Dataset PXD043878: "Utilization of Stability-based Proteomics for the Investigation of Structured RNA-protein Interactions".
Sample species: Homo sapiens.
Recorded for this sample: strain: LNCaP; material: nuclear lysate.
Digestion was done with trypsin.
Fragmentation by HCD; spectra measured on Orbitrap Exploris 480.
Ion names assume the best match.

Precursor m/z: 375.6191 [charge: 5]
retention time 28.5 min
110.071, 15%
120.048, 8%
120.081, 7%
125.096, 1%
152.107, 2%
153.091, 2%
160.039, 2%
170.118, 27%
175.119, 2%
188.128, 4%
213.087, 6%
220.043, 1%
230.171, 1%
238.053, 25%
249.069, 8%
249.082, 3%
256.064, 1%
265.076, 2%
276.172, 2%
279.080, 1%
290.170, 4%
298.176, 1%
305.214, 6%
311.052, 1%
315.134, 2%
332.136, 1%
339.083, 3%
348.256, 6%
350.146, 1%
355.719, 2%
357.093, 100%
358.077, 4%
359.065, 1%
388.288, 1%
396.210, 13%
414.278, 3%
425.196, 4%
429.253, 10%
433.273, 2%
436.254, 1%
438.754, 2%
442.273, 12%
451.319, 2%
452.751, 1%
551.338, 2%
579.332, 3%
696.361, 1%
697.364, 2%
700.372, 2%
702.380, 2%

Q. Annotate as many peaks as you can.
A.
- 451.32: y1
- 355.72: y3++
- 429.25: y4++
- 442.27: b1
- 579.33: b2
- 290.17: b2++
- 396.21: b4++
- 452.75: b5++
- 414.28: a1
- 551.34: a2
- 350.15: HPD internal
- 110.07: Imm-H
- 120.08: Imm-F
- 305.21: intact tag

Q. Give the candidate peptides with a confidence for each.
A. (+304.21)-HHPDLIFCRK(+304.21)
Estimated confidence: 0.99

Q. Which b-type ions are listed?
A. b1, b2, b4 and b5.

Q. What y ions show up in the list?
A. y1, y3 and y4.

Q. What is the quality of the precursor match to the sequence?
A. The mass error is -2.7 ppm, as the calculated m/z is 375.6201.

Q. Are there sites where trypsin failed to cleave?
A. Cleavage was missed after R9, for a total of 1.